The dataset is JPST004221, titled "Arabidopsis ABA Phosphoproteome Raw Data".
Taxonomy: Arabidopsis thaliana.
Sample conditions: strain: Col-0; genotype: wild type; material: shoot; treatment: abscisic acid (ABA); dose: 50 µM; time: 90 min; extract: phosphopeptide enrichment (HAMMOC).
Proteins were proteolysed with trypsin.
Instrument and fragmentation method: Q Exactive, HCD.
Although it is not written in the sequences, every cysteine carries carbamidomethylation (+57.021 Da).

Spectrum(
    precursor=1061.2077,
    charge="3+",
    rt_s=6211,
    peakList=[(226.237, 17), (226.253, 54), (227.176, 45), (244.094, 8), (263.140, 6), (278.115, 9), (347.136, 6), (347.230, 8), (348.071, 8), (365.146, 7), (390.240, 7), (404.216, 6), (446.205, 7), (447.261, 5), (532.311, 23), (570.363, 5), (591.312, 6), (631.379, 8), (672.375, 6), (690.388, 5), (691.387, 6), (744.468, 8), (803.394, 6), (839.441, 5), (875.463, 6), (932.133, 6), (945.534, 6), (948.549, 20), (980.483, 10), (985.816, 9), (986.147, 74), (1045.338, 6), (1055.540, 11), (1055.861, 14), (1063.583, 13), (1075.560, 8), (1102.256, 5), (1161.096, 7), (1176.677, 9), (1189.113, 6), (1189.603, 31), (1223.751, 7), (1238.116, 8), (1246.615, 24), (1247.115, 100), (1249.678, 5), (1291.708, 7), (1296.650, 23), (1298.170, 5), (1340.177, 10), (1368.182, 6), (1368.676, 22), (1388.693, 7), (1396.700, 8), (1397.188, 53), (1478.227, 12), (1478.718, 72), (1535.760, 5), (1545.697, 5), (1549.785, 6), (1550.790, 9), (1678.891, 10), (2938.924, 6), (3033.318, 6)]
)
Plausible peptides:
  IIYGGSVNGGN(+0.98)SAELAKEEDIDGFLVGGASLK (uncertain)
  IIYGGSVN(+0.98)GGNSAELAKEEDIDGFLVGGASLK (outside chance)
The doubt is over which residue is modified.
Measured neutral mass: 3180.601 Da
Fragment assignments (best match): 347.23 y3 +SLK; 532.31 y6 +GGA; 631.38 y7 +V; 744.47 y8 +L; 948.55 y10 +GF; 1063.58 y11 +D; 1176.68 y12 +I; 1291.71 y13 +D; 1549.79 y15 +EE; 839.44 y16 2+ +K; 1161.10 y23 2+; 1189.60 y24 2+ +G; 1246.62 y25 2+ +N; 1368.18 y28 2+ +GSV; 1396.70 y29 2+ +G; 1478.23 y30 2+ +Y; 985.82 y30 3+; 227.18 b2 +II; 390.24 b3 +Y; 447.26 b4 +G; 591.31 b6 +GS; 690.39 b7 +V; 1238.12 y25-NH3 2+; 672.38 b7-H2O; 1055.54 precursor-NH3 3+; 278.12 internal-YGG; 365.15 internal-YGGS; 1550.79 y15 13C